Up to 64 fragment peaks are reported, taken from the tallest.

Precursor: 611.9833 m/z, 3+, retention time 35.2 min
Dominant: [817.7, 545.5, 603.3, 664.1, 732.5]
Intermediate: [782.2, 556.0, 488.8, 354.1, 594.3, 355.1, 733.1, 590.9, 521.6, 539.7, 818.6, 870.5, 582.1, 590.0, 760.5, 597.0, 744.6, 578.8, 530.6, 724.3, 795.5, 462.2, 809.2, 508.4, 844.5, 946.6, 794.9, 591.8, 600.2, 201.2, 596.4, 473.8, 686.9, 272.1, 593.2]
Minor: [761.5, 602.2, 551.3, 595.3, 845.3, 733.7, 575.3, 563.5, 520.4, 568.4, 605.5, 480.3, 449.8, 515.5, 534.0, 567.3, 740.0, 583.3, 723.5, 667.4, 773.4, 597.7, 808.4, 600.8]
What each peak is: 201.2 -> b2, 272.1 -> b3, 488.8 -> y12+++, 508.4 -> b5, 521.6 -> y13+++, 545.5 -> y14+++, 556.0 -> y9++, 664.1 -> y11++, 732.5 -> y12++, 782.2 -> y13++, 794.9 -> b14++, 817.7 -> y14++, 844.5 -> b15++
Call: TVAVHSEPDRDLMHVK, probability 0.99
Mods: none; Monoisotopic mass: 1832.9203 Da; Mass error: +4.2 ppm; Matched intensity: 49%; Taxon: Acidithiobacillus caldus; Measured neutral mass: 1832.928 Da; Order not fixed by the main ion series: T1-V2, S6-E7, P8-H14

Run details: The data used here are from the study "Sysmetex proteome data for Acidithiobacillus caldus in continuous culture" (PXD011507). Taxon: Acidithiobacillus caldus. The sample: strain: DSM 8584; genome: GCF_000175575.2; setting: axenic continuous culture, 38 °C; medium: Mackintosh basal salt medium with 5 mM potassium tetrathionate, pH 2.0. The peptides result from digestion with trypsin. MS2 spectra: CID, acquired on LTQ Orbitrap Elite. The fragment scans are low resolution (about ±0.5 m/z).